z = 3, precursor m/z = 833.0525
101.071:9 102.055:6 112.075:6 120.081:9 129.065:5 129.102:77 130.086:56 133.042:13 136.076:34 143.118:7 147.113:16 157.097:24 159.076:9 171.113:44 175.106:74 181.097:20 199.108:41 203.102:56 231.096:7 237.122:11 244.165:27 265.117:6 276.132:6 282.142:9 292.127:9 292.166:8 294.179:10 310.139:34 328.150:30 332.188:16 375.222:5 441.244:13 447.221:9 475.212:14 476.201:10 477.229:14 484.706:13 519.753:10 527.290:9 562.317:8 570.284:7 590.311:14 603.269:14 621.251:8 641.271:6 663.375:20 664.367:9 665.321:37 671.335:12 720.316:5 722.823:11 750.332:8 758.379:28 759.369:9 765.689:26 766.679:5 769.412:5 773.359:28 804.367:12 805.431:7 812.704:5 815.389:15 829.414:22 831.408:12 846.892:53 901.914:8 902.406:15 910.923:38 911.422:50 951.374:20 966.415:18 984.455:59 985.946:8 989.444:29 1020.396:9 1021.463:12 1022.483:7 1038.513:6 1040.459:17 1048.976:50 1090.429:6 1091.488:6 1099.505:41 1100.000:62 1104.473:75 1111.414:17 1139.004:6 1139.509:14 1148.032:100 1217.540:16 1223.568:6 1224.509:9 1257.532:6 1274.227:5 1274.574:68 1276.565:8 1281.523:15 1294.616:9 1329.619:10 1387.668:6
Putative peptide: TTPTEFQFTDYQPYDFANRR
Confidence in the match: near certain
Calculated mass: 2496.1346 Da
Explained intensity: 46%
Precursor neutral mass: 2496.136 Da
Identified fragments: 101.07 (imm Q), 102.06 (imm E), 120.08 (imm F), 136.08 (imm Y), 175.11 (a(2)), 203.10 (b(2)), 282.14 (b(3)-H2O), 310.14 (int PTE-H2O), 328.15 (int PTE), 332.19 (y(5)(2+)), 519.75 (y(8)(2+)), 663.38 (y(5)), 665.32 (y(10)(2+)), 765.69 (y(18)(3+)), 773.36 (y(12)(2+)), 846.89 (y(13)(2+)), 901.91 (y(14)-H2O(2+)), 902.41 (y(14)-NH3(2+)), 910.92 (y(14)(2+)), 911.42 (y(14)(2+) iso1), 984.46 (y(15)(2+)), 1038.51 (y(8)), 1040.46 (y(16)-NH3(2+)), 1048.98 (y(16)(2+)), 1099.51 (y(17)(2+)), 1100.00 (y(17)(2+) iso1), 1139.51 (y(18)-NH3(2+)), 1148.03 (y(18)(2+)), 1329.62 (y(10))
Likely co-fragmented peptide: AGYKPGDDM(ox)C(cam)LGLDC(cam)ASTEFFK, charge 3, m/z 833.36; its peaks: 129.07 (b(2)), 147.11 (y(1)), 294.18 (y(2)), 671.34 (y(5)), 829.41 (y(7)), 989.44 (y(8)), 1104.47 (y(9)), 1111.41 (b(10)), 1224.51 (b(11)), 1274.57 (y(11)), 1281.52 (b(12))

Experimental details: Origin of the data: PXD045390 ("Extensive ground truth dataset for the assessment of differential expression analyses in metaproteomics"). Proteins were subjected to digestion with trypsin. Acquisition: HCD on Orbitrap Exploris 480.